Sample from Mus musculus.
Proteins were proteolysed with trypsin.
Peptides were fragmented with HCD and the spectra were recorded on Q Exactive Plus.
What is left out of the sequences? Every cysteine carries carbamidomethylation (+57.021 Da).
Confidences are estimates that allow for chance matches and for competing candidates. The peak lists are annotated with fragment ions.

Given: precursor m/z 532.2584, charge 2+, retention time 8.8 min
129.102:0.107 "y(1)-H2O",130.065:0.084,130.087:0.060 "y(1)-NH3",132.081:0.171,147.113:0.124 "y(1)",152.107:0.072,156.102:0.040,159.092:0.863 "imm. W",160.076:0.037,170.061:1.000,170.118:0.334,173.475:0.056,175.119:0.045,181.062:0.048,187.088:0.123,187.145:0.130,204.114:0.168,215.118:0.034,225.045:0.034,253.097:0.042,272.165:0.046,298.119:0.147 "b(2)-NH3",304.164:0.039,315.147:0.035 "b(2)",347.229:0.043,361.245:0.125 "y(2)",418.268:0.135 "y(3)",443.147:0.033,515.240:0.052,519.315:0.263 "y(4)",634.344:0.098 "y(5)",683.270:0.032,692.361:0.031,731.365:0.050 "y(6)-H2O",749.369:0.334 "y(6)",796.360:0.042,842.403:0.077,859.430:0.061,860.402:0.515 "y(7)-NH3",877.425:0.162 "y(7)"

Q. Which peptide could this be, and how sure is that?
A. {"WQDDTGK[+86.0368]K": "good, 90%"}

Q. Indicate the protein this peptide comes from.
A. Large ribosomal subunit protein uL3 (Rpl3, P27659), residues 137 to 144.

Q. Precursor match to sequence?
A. A theoretical m/z of 532.2564 puts the error at +3.8 ppm.

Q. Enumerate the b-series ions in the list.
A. b2.

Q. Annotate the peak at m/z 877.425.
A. m/z 877.425, ion y(7), the last 7 residues (QDDTGKK), charge 1+.